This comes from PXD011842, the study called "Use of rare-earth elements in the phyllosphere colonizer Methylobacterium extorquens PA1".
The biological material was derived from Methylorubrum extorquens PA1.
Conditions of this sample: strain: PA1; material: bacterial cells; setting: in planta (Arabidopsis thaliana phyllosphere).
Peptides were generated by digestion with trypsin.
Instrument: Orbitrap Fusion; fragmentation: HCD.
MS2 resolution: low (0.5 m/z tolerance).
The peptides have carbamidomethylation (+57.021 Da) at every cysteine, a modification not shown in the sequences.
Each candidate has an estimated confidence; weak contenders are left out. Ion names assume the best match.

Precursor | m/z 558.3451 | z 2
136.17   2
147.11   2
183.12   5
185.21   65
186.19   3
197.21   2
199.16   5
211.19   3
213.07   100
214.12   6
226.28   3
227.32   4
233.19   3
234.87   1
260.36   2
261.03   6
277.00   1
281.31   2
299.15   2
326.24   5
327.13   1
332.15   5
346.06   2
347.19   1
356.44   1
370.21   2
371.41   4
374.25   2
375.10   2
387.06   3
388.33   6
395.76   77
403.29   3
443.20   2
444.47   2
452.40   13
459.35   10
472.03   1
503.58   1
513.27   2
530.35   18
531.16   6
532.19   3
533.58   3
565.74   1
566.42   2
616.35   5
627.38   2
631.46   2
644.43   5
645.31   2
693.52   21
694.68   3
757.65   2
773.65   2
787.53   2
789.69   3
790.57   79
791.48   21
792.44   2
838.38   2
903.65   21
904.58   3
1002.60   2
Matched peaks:
213.07,b2
790.57,y7
395.76,y7²⁺
185.21,a2
693.52,y6
903.65,y8
791.48,y7 isotope
530.35,y5
452.40,y8²⁺
459.35,y4
531.16,y5 isotope
388.33,y3
326.24,b3
371.41,y3-NH3
904.58,y8 isotope
694.68,y6 isotope
136.17,Imm-Y
370.21,y3-H2O
Peptide: VILPYAAQLK
Estimated probability: 0.99
Theoretical neutral mass: 1114.6750 Da | Intensity explained: 80% | Backbone bonds with an ion: 6 of 9 | Residues whose order the peaks leave open: V1-I2, Q8-K10